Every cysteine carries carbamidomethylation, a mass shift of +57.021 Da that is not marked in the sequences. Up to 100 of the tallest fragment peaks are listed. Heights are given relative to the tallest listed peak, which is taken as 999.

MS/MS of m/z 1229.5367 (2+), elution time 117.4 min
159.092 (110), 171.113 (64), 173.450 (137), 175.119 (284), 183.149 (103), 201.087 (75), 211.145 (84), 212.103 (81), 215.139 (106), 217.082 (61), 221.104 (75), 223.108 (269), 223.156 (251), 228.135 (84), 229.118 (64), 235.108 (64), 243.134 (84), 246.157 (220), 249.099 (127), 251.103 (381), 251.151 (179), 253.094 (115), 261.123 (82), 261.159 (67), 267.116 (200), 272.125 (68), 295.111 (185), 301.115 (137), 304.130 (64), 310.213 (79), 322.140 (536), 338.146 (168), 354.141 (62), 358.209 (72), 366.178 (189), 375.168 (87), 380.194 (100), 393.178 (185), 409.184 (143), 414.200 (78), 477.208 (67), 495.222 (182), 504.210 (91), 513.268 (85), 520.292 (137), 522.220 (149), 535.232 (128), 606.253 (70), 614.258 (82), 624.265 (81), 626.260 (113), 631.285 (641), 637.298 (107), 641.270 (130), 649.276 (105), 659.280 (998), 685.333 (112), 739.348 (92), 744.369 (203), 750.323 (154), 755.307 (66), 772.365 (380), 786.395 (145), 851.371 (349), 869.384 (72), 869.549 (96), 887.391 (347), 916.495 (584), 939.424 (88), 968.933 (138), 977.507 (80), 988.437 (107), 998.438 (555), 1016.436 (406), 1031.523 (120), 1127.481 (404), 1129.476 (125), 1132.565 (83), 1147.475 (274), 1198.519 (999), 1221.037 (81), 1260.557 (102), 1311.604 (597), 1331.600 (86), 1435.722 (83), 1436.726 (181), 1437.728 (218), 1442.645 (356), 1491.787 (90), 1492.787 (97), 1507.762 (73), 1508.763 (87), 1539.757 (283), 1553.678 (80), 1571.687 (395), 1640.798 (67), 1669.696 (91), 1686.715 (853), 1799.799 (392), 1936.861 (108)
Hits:
- SYAAEHIDEMIAEFTTNCEAR (prob. 0.50)
- SYAAEHLDEMIAEFTTNCEAR (prob. 0.50)
The I/L forms fit the peaks equally well.
Measured neutral mass: 2457.059 Da
Marked peaks under the best match:
175.119: y1
201.087: int AE
223.108: a2
223.156: int HI-CO
229.118: int ID
235.108: int YA
246.157: y2
251.103: b2
251.151: int HI
272.125: int AAE
304.130: b3-H2O
322.140: b3
338.146: int AEH
366.178: int HID
375.168: b4-H2O
380.194: int EHI
393.178: b4
409.184: int AAEH
495.222: int EHID
504.210: b5-H2O
522.220: b5
535.232: y4
631.285: a6
641.270: b6-H2O
649.276: y5
659.280: b6
744.369: a7
750.323: y6
772.365: b7
851.371: y7
869.384: b8-H2O
887.391: b8
968.933: y16 2+
988.437: a9
998.438: y8
1016.436: b9
1127.481: y9
1147.475: b10
1198.519: y10
1221.037: prec-NH3 2+
1260.557: b11
1311.604: y11
1331.600: b12
1442.645: y12
1553.678: y13-H2O
1571.687: y13
1669.696: y14-NH3
1686.715: y14
1799.799: y15
1936.861: y16

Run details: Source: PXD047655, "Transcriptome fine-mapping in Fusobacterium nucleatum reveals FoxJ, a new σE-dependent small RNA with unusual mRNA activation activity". The biological material was derived from Fusobacterium nucleatum subsp. nucleatum ATCC 23726. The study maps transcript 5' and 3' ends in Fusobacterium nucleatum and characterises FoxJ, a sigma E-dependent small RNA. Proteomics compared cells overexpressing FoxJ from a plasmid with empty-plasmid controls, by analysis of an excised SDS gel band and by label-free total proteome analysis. Digestion of the proteins employed trypsin. The mass spectrometer used was Orbitrap Fusion, with HCD as the fragmentation method.